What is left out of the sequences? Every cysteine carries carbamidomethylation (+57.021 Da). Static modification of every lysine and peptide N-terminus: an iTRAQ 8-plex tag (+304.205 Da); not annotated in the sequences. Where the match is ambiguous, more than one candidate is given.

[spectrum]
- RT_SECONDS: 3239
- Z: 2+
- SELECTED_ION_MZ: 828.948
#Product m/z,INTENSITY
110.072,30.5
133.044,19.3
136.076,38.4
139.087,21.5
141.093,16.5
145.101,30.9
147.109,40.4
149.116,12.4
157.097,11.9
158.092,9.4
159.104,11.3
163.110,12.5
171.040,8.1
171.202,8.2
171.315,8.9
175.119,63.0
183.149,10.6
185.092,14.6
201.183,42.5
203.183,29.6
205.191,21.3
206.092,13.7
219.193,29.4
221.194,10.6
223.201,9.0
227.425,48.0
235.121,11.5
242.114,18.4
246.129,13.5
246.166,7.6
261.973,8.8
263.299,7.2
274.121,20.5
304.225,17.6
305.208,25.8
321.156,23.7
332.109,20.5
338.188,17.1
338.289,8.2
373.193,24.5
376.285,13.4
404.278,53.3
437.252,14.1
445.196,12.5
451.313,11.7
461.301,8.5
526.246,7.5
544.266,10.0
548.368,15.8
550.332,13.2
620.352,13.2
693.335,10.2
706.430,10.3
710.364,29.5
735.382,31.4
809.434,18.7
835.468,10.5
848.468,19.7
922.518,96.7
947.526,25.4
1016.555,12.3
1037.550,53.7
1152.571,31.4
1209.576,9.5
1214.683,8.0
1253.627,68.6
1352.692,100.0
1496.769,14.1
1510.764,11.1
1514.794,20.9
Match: VTDDLVCLVYR [99%]
PTMs: only the fixed ones
Elemental formula: C66[13C]7H121N18[15N]O22S
Cleavages seen: 10 of 10
Protein: Signal recognition particle 9 kDa protein (SRP9, A0A452DSJ6)
Protein positions: 42-52
Taxon: Capra hircus
Observed mass: 1655.881 Da
Order not shown by the fragments: none
What each peak is: imm C(cam) (133.044); imm Y (136.076); y1-NH3+ (158.092); y1+ (175.119); int(CL-CO) (246.129); int(CL) (274.121); y2-NH3+ (321.156); int(TDD) (332.109); y2+ (338.188); int(LVC) (373.193); a1+ (376.285); b1+ (404.278); y3+ (437.252); int(TDDL) (445.196); y4+ (550.332); b3+ (620.352); y5-NH3+ (693.335); y5+ (710.364); b4+ (735.382); y6+ (809.434); b5+ (848.468); y7+ (922.518); b6+ (947.526); y8+ (1037.550); y9+ (1152.571); y10+ (1253.627)

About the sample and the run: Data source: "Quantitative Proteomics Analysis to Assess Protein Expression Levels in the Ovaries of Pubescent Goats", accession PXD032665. Species: Capra hircus. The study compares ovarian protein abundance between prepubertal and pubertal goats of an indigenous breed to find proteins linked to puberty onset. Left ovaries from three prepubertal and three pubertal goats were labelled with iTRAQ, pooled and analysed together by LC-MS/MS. Sample conditions: strain: Anhui white goat; material: ovary; itraq mix: prepubertal and pubertal ovaries. Digestion: trypsin. The instrument used was Q Exactive HF.